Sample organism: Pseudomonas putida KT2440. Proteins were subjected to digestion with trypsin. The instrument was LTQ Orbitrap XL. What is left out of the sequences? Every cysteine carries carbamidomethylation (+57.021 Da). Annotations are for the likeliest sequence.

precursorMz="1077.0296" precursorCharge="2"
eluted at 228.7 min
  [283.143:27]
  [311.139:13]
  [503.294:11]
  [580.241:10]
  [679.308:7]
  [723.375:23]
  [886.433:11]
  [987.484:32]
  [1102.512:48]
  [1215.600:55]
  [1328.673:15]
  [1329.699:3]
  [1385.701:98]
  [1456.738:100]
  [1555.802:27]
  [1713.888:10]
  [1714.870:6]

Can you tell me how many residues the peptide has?
19 residues.

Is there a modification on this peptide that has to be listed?
Negative.

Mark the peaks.
- y4, 503.294
- y6, 723.375
- y7, 886.433
- y8, 987.484
- y9, 1102.512
- y10, 1215.600
- y11, 1328.673
- y12, 1385.701
- y13, 1456.738
- y14, 1555.802
- y16, 1713.888
- b2, 311.139
- b5-H2O, 580.241
- b6-H2O, 679.308
- a2, 283.143

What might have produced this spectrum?
YFEGTVAGLLDTYGYSQIR, probability 99%

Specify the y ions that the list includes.
y4, y6, y7, y8, y9, y10, y11, y12, y13, y14 and y16.